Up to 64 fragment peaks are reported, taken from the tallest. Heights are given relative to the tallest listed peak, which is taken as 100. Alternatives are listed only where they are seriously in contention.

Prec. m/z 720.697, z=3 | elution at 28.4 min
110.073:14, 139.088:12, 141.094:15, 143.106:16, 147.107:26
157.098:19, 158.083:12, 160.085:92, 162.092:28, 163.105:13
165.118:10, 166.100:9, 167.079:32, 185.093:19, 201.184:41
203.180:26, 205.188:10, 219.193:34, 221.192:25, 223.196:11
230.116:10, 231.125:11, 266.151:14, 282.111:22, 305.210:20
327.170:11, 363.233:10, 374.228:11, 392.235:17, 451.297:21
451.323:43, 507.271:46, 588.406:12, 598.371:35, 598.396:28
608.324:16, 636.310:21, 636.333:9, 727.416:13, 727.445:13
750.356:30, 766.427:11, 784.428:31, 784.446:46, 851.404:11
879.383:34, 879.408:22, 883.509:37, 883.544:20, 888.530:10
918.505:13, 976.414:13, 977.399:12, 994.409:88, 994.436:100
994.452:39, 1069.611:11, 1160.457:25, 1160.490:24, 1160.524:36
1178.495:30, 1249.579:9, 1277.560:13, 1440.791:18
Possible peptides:
* (+304.21)-SDENEDPSVVGEFK(+304.21): 0.99
Mods: an iTRAQ 8-plex tag on the N-terminus and an iTRAQ 8-plex tag on K14 | Molecular formula: C79[13C]14H146N22[15N]2O34 | Share of listed intensity explained: 36% | Backbone bonds with an ion: 12 of 13 | Source protein: Myoferlin (Myof, Q69ZN7) | Location: 1495-1508 | Species: Mus musculus | Stretches of unproven order: S1-D2
Fragment annotation:
305.210 → tag ion
451.323 → y1
507.271 → b2
598.396 → y2
608.324 → a3
636.310 → b3
727.416 → y3
750.356 → b4
766.427 → y4-H2O
784.446 → y4
851.404 → a5
879.408 → b5
883.509 → y5
976.414 → b6-H2O
977.399 → b6-NH3
994.436 → b6
1069.611 → y7
1160.490 → b8-H2O
1178.495 → b8
1249.579 → a9
1277.560 → b9

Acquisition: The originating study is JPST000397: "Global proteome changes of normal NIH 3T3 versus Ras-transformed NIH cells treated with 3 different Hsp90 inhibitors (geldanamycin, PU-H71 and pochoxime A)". The sample comes from Mus musculus. Sample conditions: material: cultured fibroblast cells; time: 24 h treatment; medium: DMEM with 10% fetal bovine serum; mixed in run: normal NIH-3T3 and Ras-transformed NIH-3T3 cells treated with vehicle (DMSO), geldanamycin, PU-H71 or pochoxime A. The enzyme used for digestion was trypsin. The mass spectrometer was TripleTOF 5600.